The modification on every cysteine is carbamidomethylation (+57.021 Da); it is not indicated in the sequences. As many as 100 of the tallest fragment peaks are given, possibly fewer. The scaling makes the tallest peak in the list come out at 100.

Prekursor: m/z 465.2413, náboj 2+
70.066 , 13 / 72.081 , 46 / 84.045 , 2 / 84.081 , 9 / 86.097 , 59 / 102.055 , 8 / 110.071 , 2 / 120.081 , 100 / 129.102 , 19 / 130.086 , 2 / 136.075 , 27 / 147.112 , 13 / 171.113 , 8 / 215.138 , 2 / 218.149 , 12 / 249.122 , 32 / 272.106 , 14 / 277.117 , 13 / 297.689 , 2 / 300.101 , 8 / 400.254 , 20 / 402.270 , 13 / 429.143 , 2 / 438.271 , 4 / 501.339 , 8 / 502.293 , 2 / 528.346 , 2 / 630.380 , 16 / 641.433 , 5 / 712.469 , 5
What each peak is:
y(1) +K 147.112
y(2) +A 218.149
y(5) +LLG 501.339
y(6) +E 630.380
b(3) +[Gln->pyro-Glu]-QMG 300.101
b(4) +E 429.143
y(1)-H2O 129.102
y(1)-NH3 130.086
a(1) 84.045
a(3) 272.106
immonium K-NH3 84.081
immonium L/I 86.097
immonium E 102.055
Best match: [Gln->pyro-Glu]-QMGELLGAK [very strong]
PTMs: cyclisation to pyroglutamate on the N-terminus
Theoretical neutral mass: 928.4688 Da
Precursor error: -0.8 ppm
Matched intensity: 36%
Cleavages seen: 4 of 8
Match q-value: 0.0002
Protein match: histidine kinase (HB13667_25005, A0A0N8HDS9)
Protein's organism: Pseudomonas putida
Order not fixed by the main ion series: Q1-G3, L5-G7
Another precursor seems to contribute: FELGAYALKPGVK [z=3] - b(2) 277.117, y(4) 400.254, y(5) 528.346, y(6) 641.433, y(7) 712.469

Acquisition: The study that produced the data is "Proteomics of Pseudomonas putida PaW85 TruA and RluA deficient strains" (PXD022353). Biological source: Pseudomonas putida KT2440. Sample conditions: strain: PaW85 (KT2440 isogenic); material: whole cells; genotype: rluA deletion; medium: M9 glucose + casamino acids; time: mid-log phase. The peptides result from digestion with trypsin. Acquisition instrument: LTQ Orbitrap XL.